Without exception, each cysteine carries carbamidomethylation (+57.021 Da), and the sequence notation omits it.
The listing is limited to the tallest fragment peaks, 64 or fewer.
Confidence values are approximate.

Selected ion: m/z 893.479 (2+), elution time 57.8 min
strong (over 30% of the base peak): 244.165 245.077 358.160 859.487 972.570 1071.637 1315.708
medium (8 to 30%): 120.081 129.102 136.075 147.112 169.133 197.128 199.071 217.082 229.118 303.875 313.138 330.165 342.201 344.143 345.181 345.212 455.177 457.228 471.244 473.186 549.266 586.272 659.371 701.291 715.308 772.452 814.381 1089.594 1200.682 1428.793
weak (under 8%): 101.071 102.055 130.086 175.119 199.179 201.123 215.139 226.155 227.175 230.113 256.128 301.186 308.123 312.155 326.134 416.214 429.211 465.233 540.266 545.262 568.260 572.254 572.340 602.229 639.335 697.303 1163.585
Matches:
- N[+0.9840]EILDEVISLSQVTPK	secure, 99%
Formula: C78H132N18O29; Monoisotopic mass: 1784.9408 Da; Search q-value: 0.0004; Organism: Homo sapiens; Residues the ladder does not order: N1-E2, Q12-V13
Matched peaks: [(101.07, "immonium Q"), (102.06, "immonium E"), (129.10, "y1-18"), (130.09, "y1-17"), (147.11, "y1"), (199.18, "int. IL-28"), (201.12, "int. IS"), (217.08, "a2"), (226.16, "y2-18"), (227.18, "int. IL"), (229.12, "int. LD"), (244.17, "y2"), (245.08, "b2"), (326.13, "int. DEV-18"), (330.17, "a3"), (342.20, "int. ILD"), (344.14, "int. DEV"), (345.21, "y3"), (358.16, "b3"), (416.21, "int. SLSQ"), (457.23, "int. LDEV"), (471.24, "b4"), (568.26, "b5-18"), (572.34, "y5"), (586.27, "b5"), (659.37, "y6"), (697.30, "b6-18"), (715.31, "b6"), (772.45, "y7"), (814.38, "b7"), (859.49, "y8"), (972.57, "y9"), (1071.64, "y10"), (1200.68, "y11"), (1315.71, "y12"), (1428.79, "y13")]

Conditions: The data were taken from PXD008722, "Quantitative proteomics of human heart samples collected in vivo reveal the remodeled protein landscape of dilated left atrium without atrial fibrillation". The specimen is from Homo sapiens. Conditions of this sample: material: right atrium biopsy; clinical group: mitral valve regurgitation; fraction: 9. Protease used: trypsin. Fragment spectra were generated by HCD and measured on Q Exactive.